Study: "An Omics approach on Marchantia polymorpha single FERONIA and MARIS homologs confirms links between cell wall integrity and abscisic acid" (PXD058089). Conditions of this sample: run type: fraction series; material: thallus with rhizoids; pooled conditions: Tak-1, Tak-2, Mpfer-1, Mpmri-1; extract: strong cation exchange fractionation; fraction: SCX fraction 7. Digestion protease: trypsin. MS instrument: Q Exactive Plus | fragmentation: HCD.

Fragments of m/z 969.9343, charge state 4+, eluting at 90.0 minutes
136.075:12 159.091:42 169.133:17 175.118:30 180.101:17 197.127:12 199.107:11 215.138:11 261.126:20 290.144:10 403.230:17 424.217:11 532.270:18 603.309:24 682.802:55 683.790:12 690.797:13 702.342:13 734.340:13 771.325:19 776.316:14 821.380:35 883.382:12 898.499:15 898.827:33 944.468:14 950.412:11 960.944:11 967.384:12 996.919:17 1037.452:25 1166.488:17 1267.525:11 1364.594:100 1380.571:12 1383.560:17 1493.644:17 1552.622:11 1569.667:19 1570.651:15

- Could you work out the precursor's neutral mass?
  It comes to 3875.708 Da, via (m/z − 1.00728) × 4.

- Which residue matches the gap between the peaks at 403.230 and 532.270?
  The observed gap, 129.040, agrees with the residue mass of glutamate (E), 129.043.

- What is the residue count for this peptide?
  Residue count: 34.

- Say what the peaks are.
  immonium Y 136.075
immonium W 159.091
y1 175.118
b2-CH4SO 197.127
internal PT 199.107
internal TL 215.138
b2 261.126
y2 290.144
y3 403.230
y4 532.270
y5 603.309
y12(2+) 682.802
y6 734.340
b13-H2O(2+) 776.316
y7 821.380
b15(2+) 883.382
y8 950.412
b8 967.384
b18-H2O(2+) 996.919
y9 1037.452
y10 1166.488
y11 1267.525
y12 1364.594
b12 1383.560
y13 1493.644
b13 1569.667

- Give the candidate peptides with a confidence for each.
  LM(ox)DYGYHAPTMSWPVSGTLM(ox)IEPTESESMAELDR (almost certain, 98%)

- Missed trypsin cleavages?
  No missed cleavages.

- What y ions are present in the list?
  y1, y2, y3, y4, y5, y6, y7, y8, y9, y10, y11, y12 and y13.